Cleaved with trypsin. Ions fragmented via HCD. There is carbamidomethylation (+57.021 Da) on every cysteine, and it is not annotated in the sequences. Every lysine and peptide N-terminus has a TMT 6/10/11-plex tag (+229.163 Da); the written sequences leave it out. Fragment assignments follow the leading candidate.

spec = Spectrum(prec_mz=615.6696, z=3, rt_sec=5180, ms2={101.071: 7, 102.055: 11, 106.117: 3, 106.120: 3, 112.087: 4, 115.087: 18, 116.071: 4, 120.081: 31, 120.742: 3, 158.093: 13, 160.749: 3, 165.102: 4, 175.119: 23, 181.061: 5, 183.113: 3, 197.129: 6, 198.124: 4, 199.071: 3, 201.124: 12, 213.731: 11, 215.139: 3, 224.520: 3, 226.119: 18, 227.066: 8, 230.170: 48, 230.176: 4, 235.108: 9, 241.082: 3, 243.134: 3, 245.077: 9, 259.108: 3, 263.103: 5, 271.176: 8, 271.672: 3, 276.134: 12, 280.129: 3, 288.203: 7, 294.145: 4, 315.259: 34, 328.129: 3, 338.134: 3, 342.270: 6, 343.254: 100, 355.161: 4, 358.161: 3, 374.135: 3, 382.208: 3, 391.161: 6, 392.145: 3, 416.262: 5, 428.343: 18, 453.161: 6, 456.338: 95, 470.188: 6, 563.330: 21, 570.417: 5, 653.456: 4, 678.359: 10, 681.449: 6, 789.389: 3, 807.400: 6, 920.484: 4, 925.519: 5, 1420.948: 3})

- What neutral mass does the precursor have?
  It is 1843.987 Da, since (m/z − 1.00728) × 3 gives that value.

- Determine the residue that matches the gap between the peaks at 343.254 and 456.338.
  With a residue mass of 113.084, leucine or isoleucine (L/I) matches the gap of 113.084.

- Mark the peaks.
  175.119 [y1 +R]; 288.203 [y2 +I]; 416.262 [y3 +Q]; 563.330 [y4 +F]; 678.359 [y5 +D]; 807.400 [y6 +E]; 920.484 [y7 +L]; 343.254 [b1 +L]; 456.338 [b2 +I]; 681.449 [b4 +PQ]; 925.519 [b6 +ED]; 158.093 [y1-NH3]; 271.176 [y2-NH3]; 789.389 [y6-H2O]; 315.259 [a1]; 428.343 [a2]; 653.456 [a4]; 198.124 [int. PQ-CO]; 215.139 [int. LE-CO]; 226.119 [int. PQ]; 227.066 [int. ED-H2O]; 235.108 [int. DF-CO]; 243.134 [int. LE]; 245.077 [int. ED]; 263.103 [int. DF]; 276.134 [int. FQ]; 355.161 [int. PQE]; 358.161 [int. EDL]; 374.135 [int. EDF-H2O]; 391.161 [int. DFQ]; 392.145 [int. EDF]; 470.188 [int. PQED]; 101.071 [immonium Q]; 102.055 [immonium E]; 112.087 [immonium R-NH3]; 120.081 [immonium F]; 230.170 [tag ion]

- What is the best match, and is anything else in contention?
  LIPQEDLEDFQIR, probability 0.99